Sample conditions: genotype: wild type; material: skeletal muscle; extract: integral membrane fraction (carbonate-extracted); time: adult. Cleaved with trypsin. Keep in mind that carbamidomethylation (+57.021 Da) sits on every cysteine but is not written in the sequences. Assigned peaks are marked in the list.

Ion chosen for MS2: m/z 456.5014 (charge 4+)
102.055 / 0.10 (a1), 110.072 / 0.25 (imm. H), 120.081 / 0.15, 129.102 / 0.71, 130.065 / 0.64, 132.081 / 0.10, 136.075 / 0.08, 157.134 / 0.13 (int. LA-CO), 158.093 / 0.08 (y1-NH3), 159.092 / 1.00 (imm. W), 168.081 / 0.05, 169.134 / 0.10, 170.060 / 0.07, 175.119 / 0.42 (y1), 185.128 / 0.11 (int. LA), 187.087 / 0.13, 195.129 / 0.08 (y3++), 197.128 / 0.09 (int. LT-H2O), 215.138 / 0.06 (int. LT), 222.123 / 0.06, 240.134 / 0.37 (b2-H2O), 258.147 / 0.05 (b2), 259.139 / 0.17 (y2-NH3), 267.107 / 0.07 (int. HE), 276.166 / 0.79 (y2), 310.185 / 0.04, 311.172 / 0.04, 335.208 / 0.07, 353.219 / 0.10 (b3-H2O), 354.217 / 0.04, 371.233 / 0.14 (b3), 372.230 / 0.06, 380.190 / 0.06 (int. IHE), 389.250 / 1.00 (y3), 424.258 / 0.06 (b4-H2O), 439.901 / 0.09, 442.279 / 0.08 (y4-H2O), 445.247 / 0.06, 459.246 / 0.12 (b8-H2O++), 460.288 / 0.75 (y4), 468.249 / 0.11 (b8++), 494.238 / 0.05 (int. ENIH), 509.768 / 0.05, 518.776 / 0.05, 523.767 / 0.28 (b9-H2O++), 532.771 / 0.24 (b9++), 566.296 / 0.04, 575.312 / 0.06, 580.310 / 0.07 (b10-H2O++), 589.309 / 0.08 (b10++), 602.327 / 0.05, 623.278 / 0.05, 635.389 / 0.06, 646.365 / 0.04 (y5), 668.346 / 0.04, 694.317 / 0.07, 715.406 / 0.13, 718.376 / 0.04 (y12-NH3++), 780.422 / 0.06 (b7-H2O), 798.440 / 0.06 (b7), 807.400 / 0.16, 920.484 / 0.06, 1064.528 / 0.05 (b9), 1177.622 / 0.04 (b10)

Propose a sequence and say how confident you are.
EKLAENIHELWALTR [secure, 99%]

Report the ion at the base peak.
m/z 389.250 = y3; the last 3 residues (LTR), charge 1+.

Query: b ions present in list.
b2, b3, b7, b8, b9 and b10.